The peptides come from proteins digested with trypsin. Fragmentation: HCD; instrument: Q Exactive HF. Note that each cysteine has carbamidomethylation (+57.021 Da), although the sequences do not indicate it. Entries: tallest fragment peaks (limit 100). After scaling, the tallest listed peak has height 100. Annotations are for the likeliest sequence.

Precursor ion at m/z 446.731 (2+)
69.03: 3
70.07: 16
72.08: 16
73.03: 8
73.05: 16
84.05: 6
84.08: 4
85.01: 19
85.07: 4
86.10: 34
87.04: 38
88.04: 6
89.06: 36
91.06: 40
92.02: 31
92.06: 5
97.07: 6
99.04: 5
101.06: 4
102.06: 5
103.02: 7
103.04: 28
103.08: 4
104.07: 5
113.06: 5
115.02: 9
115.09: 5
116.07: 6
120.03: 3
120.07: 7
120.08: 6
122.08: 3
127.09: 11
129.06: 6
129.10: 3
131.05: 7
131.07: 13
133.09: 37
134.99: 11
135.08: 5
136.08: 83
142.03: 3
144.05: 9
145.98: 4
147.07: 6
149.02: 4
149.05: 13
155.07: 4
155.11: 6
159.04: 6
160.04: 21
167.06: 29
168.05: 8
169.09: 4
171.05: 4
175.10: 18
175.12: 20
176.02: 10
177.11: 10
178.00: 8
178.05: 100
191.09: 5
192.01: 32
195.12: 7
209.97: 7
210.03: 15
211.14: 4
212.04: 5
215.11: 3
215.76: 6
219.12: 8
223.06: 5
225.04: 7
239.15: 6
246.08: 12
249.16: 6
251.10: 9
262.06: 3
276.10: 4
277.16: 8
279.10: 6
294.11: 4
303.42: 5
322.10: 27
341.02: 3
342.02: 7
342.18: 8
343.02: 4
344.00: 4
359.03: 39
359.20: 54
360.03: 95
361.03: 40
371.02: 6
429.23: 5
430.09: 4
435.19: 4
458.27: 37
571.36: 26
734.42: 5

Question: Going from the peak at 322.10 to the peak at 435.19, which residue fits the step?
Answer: The residue mass of leucine or isoleucine (L/I) is 113.08, which matches the gap of 113.09.

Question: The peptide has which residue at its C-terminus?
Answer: Arginine, written R.

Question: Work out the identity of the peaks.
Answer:
* 70.07 = imm. P
* 72.08 = imm. V
* 86.10 = imm. L/I
* 88.04 = imm. D
* 131.05 = a(1)
* 136.08 = imm. Y
* 159.04 = b(1)
* 175.12 = y(1)
* 294.11 = a(2)
* 322.10 = b(2)
* 342.18 = y(3)-17
* 359.20 = y(3)
* 435.19 = b(3)
* 458.27 = y(4)
* 571.36 = y(5)
* 734.42 = y(6)

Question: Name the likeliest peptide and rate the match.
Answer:
- (carb)-DYLVPSR	85%

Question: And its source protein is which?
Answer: Aspartate--tRNA(Asp/Asn) ligase (aspS, A0A0S4KS06), residues 181 to 187.